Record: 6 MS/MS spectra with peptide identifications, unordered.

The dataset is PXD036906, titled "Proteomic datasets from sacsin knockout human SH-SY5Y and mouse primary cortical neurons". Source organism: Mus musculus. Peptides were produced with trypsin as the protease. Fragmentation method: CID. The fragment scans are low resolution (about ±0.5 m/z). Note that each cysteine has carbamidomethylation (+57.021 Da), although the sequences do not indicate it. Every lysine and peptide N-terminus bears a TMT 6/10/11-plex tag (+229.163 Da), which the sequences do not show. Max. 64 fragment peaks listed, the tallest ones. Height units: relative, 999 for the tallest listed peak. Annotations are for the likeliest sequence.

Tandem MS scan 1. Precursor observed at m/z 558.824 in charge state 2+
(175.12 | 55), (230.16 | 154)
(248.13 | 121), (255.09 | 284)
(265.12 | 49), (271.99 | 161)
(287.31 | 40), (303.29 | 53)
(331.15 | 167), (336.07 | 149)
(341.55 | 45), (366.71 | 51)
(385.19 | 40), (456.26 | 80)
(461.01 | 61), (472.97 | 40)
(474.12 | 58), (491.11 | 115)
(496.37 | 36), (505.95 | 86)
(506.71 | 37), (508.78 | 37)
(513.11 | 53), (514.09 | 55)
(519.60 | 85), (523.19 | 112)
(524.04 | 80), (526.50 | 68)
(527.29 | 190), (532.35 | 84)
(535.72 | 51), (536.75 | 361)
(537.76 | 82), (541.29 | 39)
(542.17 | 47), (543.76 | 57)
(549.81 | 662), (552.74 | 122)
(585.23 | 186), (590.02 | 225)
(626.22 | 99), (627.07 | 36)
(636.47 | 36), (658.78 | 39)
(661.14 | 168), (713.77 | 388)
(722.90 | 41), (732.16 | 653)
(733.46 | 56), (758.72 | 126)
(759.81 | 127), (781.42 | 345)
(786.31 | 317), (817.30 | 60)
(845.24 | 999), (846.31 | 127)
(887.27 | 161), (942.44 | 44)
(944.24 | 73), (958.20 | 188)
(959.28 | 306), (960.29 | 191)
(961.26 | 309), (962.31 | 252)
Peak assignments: 175.12 -> y1 +R; 271.99 -> y2 +P; 385.19 -> y3 +I; 456.26 -> y4 +A; 527.29 -> y5 +A; 626.22 -> y6 +V; 786.31 -> y7 +C; 331.15 -> b1 +T; 491.11 -> b2 +C; 590.02 -> b3 +V; 661.14 -> b4 +A; 732.16 -> b5 +A; 845.24 -> b6 +I; 942.44 -> b7 +P; 472.97 -> b2-H2O; 817.30 -> a6; 549.81 -> precursor-H2O^2; 627.07 -> y6 13C; 846.31 -> b6 13C
Potential peptides:
1. TCVAAIPR (confidence 99%)
Molecular formula: C45[13C]4H86N13[15N]O13S | Intensity explained: 44% | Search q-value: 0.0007 | Order not fixed by the main ion series: none

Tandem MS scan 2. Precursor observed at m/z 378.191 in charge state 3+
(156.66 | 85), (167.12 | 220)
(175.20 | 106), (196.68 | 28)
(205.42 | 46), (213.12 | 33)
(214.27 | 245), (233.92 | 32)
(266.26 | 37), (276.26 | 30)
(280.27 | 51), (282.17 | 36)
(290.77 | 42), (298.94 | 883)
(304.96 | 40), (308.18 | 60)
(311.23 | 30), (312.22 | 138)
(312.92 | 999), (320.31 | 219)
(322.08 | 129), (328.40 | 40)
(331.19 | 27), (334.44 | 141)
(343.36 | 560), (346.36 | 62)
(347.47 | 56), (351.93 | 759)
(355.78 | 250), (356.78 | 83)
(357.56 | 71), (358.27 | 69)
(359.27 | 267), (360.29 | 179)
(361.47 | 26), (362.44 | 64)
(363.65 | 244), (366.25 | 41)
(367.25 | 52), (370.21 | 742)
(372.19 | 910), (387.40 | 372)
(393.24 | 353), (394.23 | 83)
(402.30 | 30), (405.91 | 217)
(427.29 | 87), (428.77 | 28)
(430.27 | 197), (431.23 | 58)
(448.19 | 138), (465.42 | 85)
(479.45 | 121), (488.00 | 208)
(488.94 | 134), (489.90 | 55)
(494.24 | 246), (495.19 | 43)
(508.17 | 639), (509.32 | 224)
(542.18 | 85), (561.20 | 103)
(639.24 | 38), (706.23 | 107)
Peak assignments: 175.20 -> y1 +R; 312.22 -> y2 +H; 156.66 -> y2^2; 427.29 -> y3 +D; 542.18 -> y4 +D; 639.24 -> y5 +P; 320.31 -> y5^2; 393.24 -> b1 +Y; 494.24 -> b2 +T; 706.23 -> b4 +PD; 372.19 -> precursor-H2O^3; 394.23 -> b1 13C; 495.19 -> b2 13C
Potential peptides:
1. YTPDDHR (confidence 95%)
Molecular formula: C46[13C]4H74N13[15N]O16 | Intensity explained: 21% | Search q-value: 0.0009 | Order not fixed by the main ion series: none

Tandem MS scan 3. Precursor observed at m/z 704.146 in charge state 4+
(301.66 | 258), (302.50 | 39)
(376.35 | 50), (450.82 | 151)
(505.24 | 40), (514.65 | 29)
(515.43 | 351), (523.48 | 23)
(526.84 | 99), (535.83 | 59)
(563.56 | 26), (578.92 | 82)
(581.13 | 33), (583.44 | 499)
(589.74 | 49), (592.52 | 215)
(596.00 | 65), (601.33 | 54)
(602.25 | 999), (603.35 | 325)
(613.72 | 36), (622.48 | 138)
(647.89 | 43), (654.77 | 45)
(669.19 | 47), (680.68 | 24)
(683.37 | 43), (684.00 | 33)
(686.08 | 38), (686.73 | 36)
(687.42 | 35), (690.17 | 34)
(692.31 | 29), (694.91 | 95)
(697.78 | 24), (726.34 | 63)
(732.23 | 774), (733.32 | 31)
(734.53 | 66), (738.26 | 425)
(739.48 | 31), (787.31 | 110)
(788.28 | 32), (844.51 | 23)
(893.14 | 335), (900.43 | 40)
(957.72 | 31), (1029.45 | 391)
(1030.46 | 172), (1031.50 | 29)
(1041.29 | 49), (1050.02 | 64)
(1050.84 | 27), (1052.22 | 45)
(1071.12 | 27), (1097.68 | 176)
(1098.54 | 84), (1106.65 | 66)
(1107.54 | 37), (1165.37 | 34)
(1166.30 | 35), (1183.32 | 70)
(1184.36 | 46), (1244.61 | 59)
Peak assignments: 376.35 -> y1 +K; 505.24 -> y2 +E; 602.25 -> y3 +P; 301.66 -> y3^2; 844.51 -> y13^2; 893.14 -> y14^2 +P; 787.31 -> b5; 900.43 -> b6 +I; 450.82 -> b6^2; 1029.45 -> b7 +E; 515.43 -> b7^2; 1050.02 -> b17^2; 1106.65 -> b18^2 +I; 1097.68 -> b18-H2O^2; 603.35 -> y3 13C; 788.28 -> b5 13C; 1030.46 -> b7 13C
Potential peptides:
1. ITLTEIEPPLMTATQETIPEK (confidence 90%)
Molecular formula: C120[13C]8H215N25[15N]2O40S | Intensity explained: 48% | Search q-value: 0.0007 | Order not fixed by the main ion series: I1-E5, P9-T17

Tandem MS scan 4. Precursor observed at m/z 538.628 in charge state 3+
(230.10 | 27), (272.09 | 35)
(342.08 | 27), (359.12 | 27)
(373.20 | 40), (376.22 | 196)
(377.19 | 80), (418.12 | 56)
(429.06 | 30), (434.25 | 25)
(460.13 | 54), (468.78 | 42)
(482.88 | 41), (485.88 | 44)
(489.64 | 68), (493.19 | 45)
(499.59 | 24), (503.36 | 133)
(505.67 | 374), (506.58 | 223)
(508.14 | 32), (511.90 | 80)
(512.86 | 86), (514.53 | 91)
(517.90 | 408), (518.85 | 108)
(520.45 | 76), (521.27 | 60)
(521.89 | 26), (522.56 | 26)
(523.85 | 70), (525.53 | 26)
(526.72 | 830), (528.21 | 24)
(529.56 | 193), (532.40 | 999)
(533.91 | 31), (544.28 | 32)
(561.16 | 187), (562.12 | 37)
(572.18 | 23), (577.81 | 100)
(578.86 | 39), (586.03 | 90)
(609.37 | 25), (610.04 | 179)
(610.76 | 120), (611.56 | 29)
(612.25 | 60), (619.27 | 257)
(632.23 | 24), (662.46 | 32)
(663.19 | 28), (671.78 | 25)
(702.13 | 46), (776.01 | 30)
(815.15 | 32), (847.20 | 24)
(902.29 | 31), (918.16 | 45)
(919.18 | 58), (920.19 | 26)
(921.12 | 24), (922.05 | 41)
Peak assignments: 272.09 -> y2 +PR; 373.20 -> y3 +T; 460.13 -> y4 +S; 561.16 -> y5 +T; 514.53 -> y10^2; 577.81 -> b10^2; 505.67 -> y10-H2O^2; 562.12 -> y5 13C
Potential peptides:
1. AVDAPPSSVTSTPR (confidence 90%)
Molecular formula: C66[13C]4H117N18[15N]O24 | Intensity explained: 14% | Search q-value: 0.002 | Order not fixed by the main ion series: A1-A4, P5-V9, P13-R14

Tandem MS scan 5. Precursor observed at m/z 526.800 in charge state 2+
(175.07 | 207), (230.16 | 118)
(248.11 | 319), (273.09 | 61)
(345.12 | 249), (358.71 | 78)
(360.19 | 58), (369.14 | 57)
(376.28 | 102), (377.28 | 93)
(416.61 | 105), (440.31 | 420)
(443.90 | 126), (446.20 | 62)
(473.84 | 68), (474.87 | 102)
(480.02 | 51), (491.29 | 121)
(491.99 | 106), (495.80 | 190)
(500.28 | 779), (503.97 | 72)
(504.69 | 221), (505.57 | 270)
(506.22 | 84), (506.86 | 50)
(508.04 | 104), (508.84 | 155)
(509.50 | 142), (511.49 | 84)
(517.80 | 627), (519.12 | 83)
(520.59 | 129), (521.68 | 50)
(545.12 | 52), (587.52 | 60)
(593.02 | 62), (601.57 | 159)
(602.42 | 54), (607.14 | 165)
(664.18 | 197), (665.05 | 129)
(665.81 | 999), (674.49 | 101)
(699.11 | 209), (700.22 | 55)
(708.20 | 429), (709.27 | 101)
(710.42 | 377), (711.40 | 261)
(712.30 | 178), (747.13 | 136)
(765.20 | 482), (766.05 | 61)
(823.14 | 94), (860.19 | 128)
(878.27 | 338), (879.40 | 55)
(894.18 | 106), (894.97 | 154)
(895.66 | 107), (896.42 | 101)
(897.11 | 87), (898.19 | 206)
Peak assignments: 175.07 -> y1 +R; 446.20 -> y4 +GTL; 545.12 -> y5 +V; 273.09 -> y5^2; 708.20 -> y6 +Y; 345.12 -> b1 +D; 508.04 -> b2 +Y; 607.14 -> b3 +V; 664.18 -> b4 +G; 765.20 -> b5 +T; 878.27 -> b6 +L; 747.13 -> b5-H2O; 480.02 -> a2; 517.80 -> precursor-H2O^2; 709.27 -> y6 13C; 766.05 -> b5 13C; 879.40 -> b6 13C
Potential peptides:
1. DYVGTLR (confidence 95%)
Molecular formula: C44[13C]4H78N11[15N]O14 | Intensity explained: 30% | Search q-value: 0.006 | Order not fixed by the main ion series: none

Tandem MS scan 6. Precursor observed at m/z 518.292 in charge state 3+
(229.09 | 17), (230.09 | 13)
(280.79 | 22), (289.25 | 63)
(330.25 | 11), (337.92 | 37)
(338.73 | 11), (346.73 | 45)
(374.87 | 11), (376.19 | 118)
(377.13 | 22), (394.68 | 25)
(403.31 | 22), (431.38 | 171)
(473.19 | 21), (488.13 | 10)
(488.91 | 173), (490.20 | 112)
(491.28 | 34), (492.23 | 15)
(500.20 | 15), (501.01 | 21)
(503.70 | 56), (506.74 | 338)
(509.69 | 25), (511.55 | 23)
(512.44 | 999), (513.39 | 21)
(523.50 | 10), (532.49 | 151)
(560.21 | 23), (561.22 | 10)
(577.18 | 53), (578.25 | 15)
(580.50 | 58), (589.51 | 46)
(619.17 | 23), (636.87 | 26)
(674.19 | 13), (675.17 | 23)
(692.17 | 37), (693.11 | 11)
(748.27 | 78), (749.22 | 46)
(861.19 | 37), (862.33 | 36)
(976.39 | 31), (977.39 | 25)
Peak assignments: 376.19 -> y1 +K; 577.18 -> y3 +SN; 289.25 -> y3^2; 692.17 -> y4 +D; 346.73 -> y4^2; 403.31 -> y5^2 +L; 619.17 -> b3 +LFE; 748.27 -> b4 +E; 431.38 -> b5^2 +L; 976.39 -> b6 +D; 488.91 -> b6^2; 560.21 -> y3-NH3; 490.20 -> y2 or b2; 532.49 -> y7^2 or b7^2; 512.44 -> precursor-H2O^3; 377.13 -> y1 13C; 561.22 -> y3-NH3 13C; 578.25 -> y3 13C; 693.11 -> y4 13C; 749.22 -> b4 13C
Potential peptides:
1. LFEELDSNK (confidence 99%)
Molecular formula: C64[13C]8H115N13[15N]2O22 | Intensity explained: 69% | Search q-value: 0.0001 | Order not fixed by the main ion series: L1-E3, S7-N8